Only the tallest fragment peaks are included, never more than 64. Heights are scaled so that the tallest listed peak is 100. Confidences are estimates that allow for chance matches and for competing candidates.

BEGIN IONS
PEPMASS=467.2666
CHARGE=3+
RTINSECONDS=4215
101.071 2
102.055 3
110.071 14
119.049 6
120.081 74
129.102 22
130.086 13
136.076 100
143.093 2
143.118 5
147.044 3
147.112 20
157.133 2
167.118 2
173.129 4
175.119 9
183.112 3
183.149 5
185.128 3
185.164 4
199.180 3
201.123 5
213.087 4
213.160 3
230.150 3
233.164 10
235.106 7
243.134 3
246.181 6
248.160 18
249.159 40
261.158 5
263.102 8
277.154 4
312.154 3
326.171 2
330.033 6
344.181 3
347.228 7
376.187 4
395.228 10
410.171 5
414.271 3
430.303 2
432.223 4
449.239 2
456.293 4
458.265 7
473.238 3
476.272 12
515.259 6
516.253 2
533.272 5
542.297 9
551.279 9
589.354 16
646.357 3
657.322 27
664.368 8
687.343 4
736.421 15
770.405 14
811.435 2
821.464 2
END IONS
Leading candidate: KSFSTLFLETVK, very high, 99%
Mods: none
Elemental formula: C66H106N14O19
Calculated mass: 1398.7759 Da
Precursor error: +1.5 ppm
Backbone bonds with an ion: 7 of 11
Source protein: Centromere protein C (CENPC, Q03188)
Residues: 260-271
Species: Homo sapiens
Neutral mass: 1398.778 Da
Stretches of unproven order: K1-T5
What each peak is: 120.081 imm F, 129.102 y(1)-H2O, 147.112 y(1), 589.354 y(5), 736.421 y(6), 130.086 y(1)-NH3, 476.272 y(4), 551.279 b(5), 664.368 b(6), 347.228 y(3), 458.265 y(4)-H2O, 246.181 y(2), 533.272 b(5)-H2O, 432.223 b(4)-H2O, 344.181 int(LET), 646.357 b(6)-H2O, 102.055 imm E, 449.239 int(FSTL), 326.171 int(LET-H2O), 811.435 b(7)

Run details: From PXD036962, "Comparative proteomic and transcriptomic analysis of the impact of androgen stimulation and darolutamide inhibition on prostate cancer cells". Species of origin: Homo sapiens. Sample conditions: strain: VCaP; material: prostate cancer cell line. For digestion, trypsin was used. Spectra were recorded on Q Exactive Plus using HCD fragmentation.